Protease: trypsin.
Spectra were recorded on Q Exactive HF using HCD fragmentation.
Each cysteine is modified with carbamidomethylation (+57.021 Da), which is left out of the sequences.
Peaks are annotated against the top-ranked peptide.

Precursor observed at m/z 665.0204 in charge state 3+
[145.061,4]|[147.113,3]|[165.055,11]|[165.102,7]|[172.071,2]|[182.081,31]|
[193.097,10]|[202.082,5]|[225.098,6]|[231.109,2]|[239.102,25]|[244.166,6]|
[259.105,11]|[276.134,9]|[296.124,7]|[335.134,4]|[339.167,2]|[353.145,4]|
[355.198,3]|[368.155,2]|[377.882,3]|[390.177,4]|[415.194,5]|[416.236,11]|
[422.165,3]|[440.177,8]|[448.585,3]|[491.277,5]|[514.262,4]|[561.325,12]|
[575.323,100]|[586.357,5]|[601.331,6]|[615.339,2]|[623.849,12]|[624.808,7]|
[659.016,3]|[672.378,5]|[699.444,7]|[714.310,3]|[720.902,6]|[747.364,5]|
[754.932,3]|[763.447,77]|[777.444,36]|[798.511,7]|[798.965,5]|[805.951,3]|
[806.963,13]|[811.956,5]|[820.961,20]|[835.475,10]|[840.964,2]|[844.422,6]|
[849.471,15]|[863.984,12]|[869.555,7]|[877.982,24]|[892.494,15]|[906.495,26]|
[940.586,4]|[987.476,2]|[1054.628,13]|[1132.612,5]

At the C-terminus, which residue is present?
Y, tyrosine.

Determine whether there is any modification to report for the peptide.
None.

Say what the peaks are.
y1 = 182.081, y2 = 239.102, y3 = 296.124, y4 = 353.145, y5 = 440.177, y8 = 747.364, y9 = 844.422, b3 = 415.194, b4 = 514.262, b8 2+ = 491.277, b10 2+ = 575.323, b11 2+ = 623.849, b12 2+ = 672.378, b13 2+ = 720.902, b14 2+ = 777.444, b15 2+ = 820.961, b16 2+ = 849.471, b17 2+ = 877.982, b18 2+ = 906.495, y4-H2O = 335.134, y5-H2O = 422.165, b10-NH3 = 1132.612, b11-NH3 2+ = 615.339, b15-H2O 2+ = 811.956, b16-NH3 2+ = 840.964, p-H2O 3+ = 659.016, SG internal = 145.061, GGG internal = 172.071, SGG internal = 202.082, SGGG internal = 259.105, PISG internal = 355.198

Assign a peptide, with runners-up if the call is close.
1. REEVPTLRPAPPPISGGGY: 99%

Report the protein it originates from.
Fibrinogen beta chain (FGB, A0A8M1FDK5, Ursus maritimus), residues 134 to 152.

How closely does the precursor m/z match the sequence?
The computed m/z is 665.0216; the error is therefore -1.8 ppm.

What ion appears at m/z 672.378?
Identity of m/z 672.378: b12 2+ - the first 12 residues (REEVPTLRPAPP), charge 2+.